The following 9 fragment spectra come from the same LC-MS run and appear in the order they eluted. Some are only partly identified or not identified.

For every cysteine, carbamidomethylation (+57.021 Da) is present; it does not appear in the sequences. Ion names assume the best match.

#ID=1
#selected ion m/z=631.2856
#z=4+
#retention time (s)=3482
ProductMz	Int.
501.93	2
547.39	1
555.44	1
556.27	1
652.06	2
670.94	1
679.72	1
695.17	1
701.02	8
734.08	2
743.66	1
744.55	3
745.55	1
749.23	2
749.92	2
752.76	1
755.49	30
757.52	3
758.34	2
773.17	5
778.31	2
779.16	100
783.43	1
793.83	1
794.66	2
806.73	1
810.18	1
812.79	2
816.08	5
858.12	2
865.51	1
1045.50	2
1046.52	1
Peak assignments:
744.55 → y12²⁺
701.02 → y17³⁺
755.49 → y18³⁺ +Y
779.16 → y19³⁺ +A
Leading candidate: STAYM[Oxidation]THQVFNSHHSETEMLR (near certain)
Chemical formula: C106H160N32O36S2
Theoretical neutral mass: 2521.1114 Da
From protein: Glycine dehydrogenase (decarboxylating) (gcvP, Q6MPZ6)

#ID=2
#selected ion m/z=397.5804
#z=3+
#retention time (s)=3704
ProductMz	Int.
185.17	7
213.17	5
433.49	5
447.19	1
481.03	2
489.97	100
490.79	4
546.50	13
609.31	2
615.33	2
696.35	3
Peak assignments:
615.33 → y7
433.49 → y9²⁺ +LH
489.97 → y10²⁺ +L
546.50 → y11²⁺ +I
213.17 → b2 +VI
185.17 → a2
Leading candidate: VILLHGPVGSAK (very likely)
Chemical formula: C55H95N15O14
Theoretical neutral mass: 1189.7183 Da

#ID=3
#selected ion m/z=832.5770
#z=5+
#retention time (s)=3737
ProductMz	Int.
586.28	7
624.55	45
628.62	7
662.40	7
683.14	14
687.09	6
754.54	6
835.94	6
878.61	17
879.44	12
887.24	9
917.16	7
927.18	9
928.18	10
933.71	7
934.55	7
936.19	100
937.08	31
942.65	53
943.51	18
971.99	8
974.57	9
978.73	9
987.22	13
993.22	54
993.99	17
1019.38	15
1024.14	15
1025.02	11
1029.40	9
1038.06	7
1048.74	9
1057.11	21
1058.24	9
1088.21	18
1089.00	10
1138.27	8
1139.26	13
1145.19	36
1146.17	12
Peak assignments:
936.19 → y15²⁺
993.22 → y16²⁺ +N
1057.11 → y17²⁺ +Q
878.61 → b16²⁺
942.65 → b17²⁺ +Q
1024.14 → b18²⁺ +Y
683.14 → b18³⁺
1088.21 → b19²⁺ +Q
1145.19 → b20²⁺ +N
1019.38 → b26³⁺
Leading candidate: TIQSDSTHDRDANGQEQYQNPQQQREPMTEEQLEK (toss-up)

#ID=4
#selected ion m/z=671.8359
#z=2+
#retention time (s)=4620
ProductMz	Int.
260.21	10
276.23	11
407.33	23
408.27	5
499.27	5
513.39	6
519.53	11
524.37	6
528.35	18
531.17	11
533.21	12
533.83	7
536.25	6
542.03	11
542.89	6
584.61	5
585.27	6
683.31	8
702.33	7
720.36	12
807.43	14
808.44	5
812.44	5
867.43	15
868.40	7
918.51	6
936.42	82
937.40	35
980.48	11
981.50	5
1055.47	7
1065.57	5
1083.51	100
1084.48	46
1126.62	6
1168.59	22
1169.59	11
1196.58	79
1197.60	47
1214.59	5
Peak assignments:
260.21 → y2 +IK
407.33 → y3 +F
536.25 → y4 +E
683.31 → y5 +F
812.44 → y6 +E
1126.62 → y9 +TGR
531.17 → b5
807.43 → b7 +EF
936.42 → b8 +E
1083.51 → b9 +F
1196.58 → b10 +I
918.51 → b8-H2O
1065.57 → b9-H2O
533.21 → b9-H2O²⁺
1055.47 → a9
1168.59 → a10
408.27 → y3 iso1
808.44 → b7 iso1
937.40 → b8 iso1
1084.48 → b9 iso1
1197.60 → b10 iso1
Leading candidate: SETGREFEFIK (near certain)
Chemical formula: C60H91N15O20
Theoretical neutral mass: 1341.6565 Da
From protein: Flagellar assembly protein FliH (B9G79_02460, A0A1Z3N4W5)

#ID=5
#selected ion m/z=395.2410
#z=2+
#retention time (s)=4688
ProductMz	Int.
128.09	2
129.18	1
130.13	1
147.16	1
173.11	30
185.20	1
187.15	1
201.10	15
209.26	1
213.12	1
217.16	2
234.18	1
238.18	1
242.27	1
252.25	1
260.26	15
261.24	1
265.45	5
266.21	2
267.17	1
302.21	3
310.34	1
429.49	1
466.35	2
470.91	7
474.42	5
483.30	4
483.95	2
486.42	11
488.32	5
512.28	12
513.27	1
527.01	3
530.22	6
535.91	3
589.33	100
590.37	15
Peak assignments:
260.26 → y2 +LK
474.42 → y4 +TL
589.33 → y5 +D
201.10 → b2 +TV
530.22 → b5 +DTL
512.28 → b5-H2O
173.11 → a2
513.27 → b5-H2O iso1
590.37 → y5 iso1
Leading candidate: TVDTLLK (long shot); or SITLDIK (long shot); or LSTVELK (long shot)

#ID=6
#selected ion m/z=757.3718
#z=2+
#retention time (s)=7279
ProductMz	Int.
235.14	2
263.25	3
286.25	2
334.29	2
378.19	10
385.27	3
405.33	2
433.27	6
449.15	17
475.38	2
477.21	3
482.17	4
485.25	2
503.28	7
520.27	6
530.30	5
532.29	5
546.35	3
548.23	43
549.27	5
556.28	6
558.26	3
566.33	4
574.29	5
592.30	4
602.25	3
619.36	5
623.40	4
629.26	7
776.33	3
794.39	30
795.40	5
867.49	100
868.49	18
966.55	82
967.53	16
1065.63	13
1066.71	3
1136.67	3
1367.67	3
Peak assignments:
566.33 → y6
623.40 → y7 +G
867.49 → y9 +FP
966.55 → y10 +V
1065.63 → y11 +V
1136.67 → y12 +A
263.25 → b2 +DF
378.19 → b3 +D
449.15 → b4 +A
548.23 → b5 +V
794.39 → b7 +VF
1367.67 → b14
530.30 → b5-H2O
629.26 → b6-H2O
776.33 → b7-H2O
235.14 → a2
520.27 → a5
619.36 → a6
795.40 → b7 iso1
868.49 → y9 iso1
967.53 → y10 iso1
1066.71 → y11 iso1
Leading candidate: DFDAVVFPGGYGAAK (near certain)
Chemical formula: C71H100N16O21
Theoretical neutral mass: 1512.7249 Da
From protein: Isoprenoid biosynthesis protein ElbB (B9G79_15470, A0A1Z3NBQ5)

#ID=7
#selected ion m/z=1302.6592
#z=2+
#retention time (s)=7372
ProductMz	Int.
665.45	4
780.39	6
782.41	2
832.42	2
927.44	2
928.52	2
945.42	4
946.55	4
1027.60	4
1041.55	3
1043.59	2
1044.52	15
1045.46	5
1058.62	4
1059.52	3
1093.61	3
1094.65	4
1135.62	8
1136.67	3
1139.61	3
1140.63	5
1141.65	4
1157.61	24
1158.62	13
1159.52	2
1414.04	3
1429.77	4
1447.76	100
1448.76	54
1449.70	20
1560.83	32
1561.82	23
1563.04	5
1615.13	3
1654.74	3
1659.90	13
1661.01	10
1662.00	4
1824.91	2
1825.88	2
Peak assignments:
665.45 → y5
780.39 → y6 +D
1135.62 → y10
1447.76 → y13 +PSQ
1560.83 → y14 +L
1659.90 → y15 +V
1058.62 → y19²⁺
945.42 → b8
1044.52 → b9 +V
1157.61 → b10 +L
1654.74 → b15
1824.91 → b17 +AV
1429.77 → y13-H2O
927.44 → b8-H2O
928.52 → b8-NH3
1027.60 → b9-NH3
1139.61 → b10-H2O
1140.63 → b10-NH3
1045.46 → b9 iso1
1136.67 → y10 iso1
1141.65 → b10-NH3 iso1
1158.62 → b10 iso1
1448.76 → y13 iso1
1561.82 → y14 iso1
1661.01 → y15 iso1
1825.88 → b17 iso1
Leading candidate: LVM[Oxidation]ENDQVVLPSQGQAVDFLETR (very likely)
Chemical formula: C112H182N30O39S
Theoretical neutral mass: 2603.2901 Da
From protein: Dihydroorotase (B9G79_05850, A0A1Z3N6M5)

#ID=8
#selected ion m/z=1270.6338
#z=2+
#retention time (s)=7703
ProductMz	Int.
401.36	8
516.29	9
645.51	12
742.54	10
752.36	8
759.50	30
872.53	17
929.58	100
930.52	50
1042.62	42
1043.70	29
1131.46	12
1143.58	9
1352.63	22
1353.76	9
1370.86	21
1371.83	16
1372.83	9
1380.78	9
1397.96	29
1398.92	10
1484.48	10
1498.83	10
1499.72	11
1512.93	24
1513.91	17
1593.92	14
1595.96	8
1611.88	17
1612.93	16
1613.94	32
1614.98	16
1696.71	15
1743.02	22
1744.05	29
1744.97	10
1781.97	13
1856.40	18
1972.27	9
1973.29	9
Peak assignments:
401.36 → y3 +IIR
516.29 → y4 +D
645.51 → y5 +E
759.50 → y6 +N
872.53 → y7 +L
929.58 → y8 +G
1042.62 → y9 +L
1397.96 → y12 +QVQ
1512.93 → y13 +D
1613.94 → y14 +T
1743.02 → y15 +E
1143.58 → b10
1370.86 → b12 +QV
1498.83 → b13 +Q
1611.88 → b14 +L
1781.97 → b16 +GL
742.54 → y6-NH3
1380.78 → y12-NH3
1595.96 → y14-H2O
1352.63 → b12-H2O
1593.92 → b14-H2O
930.52 → y8 iso1
1043.70 → y9 iso1
1353.76 → b12-H2O iso1
1371.83 → b12 iso1
1398.92 → y12 iso1
1499.72 → b13 iso1
1513.91 → y13 iso1
1612.93 → b14 iso1
1614.98 → y14 iso1
1744.05 → y15 iso1
Leading candidate: YGFTTDIETDQVQLGLNEDIIR (near certain)
Chemical formula: C111H174N28O40
Theoretical neutral mass: 2539.2442 Da
From protein: Fe-S cluster assembly protein SufB (B9G79_17385, A0A1Z3NCK5)

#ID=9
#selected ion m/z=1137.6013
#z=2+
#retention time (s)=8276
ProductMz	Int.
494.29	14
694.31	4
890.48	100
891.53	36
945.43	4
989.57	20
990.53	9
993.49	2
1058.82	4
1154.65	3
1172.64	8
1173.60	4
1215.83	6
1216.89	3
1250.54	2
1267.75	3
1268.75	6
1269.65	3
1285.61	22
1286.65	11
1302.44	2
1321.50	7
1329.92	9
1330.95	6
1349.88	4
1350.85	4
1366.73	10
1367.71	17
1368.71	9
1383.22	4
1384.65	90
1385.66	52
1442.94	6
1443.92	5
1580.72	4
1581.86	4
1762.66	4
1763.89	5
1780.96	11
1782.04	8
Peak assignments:
494.29 → y4
694.31 → y6 +SI
890.48 → y8 +PV
989.57 → y9 +V
1215.83 → y11 +LL
1329.92 → y12 +N
1442.94 → y13 +L
945.43 → b9
1172.64 → b11 +NL
1285.61 → b12 +L
1384.65 → b13 +V
1580.72 → b15 +PV
1780.96 → b17 +SI
1154.65 → b11-H2O
1267.75 → b12-H2O
1268.75 → b12-NH3
1366.73 → b13-H2O
1367.71 → b13-NH3
1763.89 → b17-NH3
891.53 → y8 iso1
990.53 → y9 iso1
1173.60 → b11 iso1
1216.89 → y11 iso1
1269.65 → b12-NH3 iso1
1286.65 → b12 iso1
1330.95 → y12 iso1
1368.71 → b13-NH3 iso1
1385.66 → b13 iso1
1443.92 → y13 iso1
1581.86 → b15 iso1
Leading candidate: DSQSGEEVLNLLVPVSIPYSK (very likely)
Chemical formula: C101H164N24O35
Theoretical neutral mass: 2273.1791 Da
From protein: MCP methyl chemotaxis protein (mcp, Q6MKA4)

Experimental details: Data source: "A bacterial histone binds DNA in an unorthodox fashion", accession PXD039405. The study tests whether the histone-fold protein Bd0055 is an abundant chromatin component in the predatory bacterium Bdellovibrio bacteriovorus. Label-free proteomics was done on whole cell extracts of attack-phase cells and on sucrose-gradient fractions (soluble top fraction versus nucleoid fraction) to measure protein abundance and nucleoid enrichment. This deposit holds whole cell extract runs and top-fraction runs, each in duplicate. The sample: organism: Bdellovibrio bacteriovorus; material: cells; extract: sucrose gradient top fraction (soluble cytosolic proteins); method: LTQ Orbitrap Velos, CID, 120 min stepped gradient. Proteins were cut into peptides with trypsin. The data were collected using CID fragmentation. Fragments were measured at unit resolution, so match them within 0.5 m/z.